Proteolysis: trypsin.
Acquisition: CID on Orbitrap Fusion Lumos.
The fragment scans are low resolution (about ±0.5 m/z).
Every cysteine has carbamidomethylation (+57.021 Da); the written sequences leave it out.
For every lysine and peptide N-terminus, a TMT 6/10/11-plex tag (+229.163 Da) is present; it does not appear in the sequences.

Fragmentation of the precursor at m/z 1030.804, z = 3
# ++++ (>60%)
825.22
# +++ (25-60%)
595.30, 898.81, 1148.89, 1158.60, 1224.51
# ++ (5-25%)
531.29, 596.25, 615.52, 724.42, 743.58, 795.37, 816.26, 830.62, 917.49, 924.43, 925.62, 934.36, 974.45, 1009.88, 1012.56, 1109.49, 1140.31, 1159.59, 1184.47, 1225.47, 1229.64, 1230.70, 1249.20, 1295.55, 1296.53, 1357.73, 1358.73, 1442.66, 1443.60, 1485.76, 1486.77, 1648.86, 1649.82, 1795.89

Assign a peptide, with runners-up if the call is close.
QDLEDSLQAQQYFADANEAESWM(ox)R, confident

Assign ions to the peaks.
595.30,y4
724.42,y5
795.37,y6
924.43,y7
1109.49,y9
1224.51,y10
1295.55,y11
1442.66,y12
917.49,b6
1158.60,b8
1229.64,b9
615.52,b9^2
1357.73,b10
1485.76,b11
743.58,b11^2
1648.86,b12
825.22,b12^2
1795.89,b13
898.81,b13^2
934.36,b14^2
1148.89,b18^2
1184.47,b19^2
1012.56,b7-H2O
596.25,y4 13C
1159.59,b8 13C
1225.47,y10 13C
1230.70,b9 13C
1296.53,y11 13C
1443.60,y12 13C
1649.82,b12 13C